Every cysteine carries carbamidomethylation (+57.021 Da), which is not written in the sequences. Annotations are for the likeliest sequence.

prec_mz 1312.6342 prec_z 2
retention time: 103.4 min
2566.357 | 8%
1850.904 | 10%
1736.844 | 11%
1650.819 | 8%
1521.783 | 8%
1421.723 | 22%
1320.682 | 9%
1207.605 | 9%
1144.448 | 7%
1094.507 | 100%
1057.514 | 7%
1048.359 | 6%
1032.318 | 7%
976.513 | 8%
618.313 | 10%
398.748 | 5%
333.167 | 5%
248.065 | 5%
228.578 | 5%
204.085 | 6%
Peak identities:
618.313	y5
1094.507	y9
1207.605	y10 +I
1320.682	y11 +L
1421.723	y12 +T
1736.844	y15 +SEV
1850.904	y16 +N
Proposed peptide: ETWDNKNSEVTLIPTYDNDTLR
Confidence: 90%
Lower-ranked matches: n/a
Precursor error: +5.2 ppm | Explained intensity: 67% | Backbone bonds with an ion: 7 of 21 | Organism: Mytilus edulis | Order not fixed by the main ion series: E1-K6, S8-V10, P14-D17, N18-R22

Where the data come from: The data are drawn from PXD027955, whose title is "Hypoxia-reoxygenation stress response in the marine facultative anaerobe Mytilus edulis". This sample is of Mytilus edulis origin. The sample: material: digestive gland mitochondria; extract: phosphoprotein enrichment; treatment: hypoxia-reoxygenation (10 min anoxia, 15 min reoxygenation). The proteins underwent trypsin digestion. What were the spectra measured on? Q Exactive.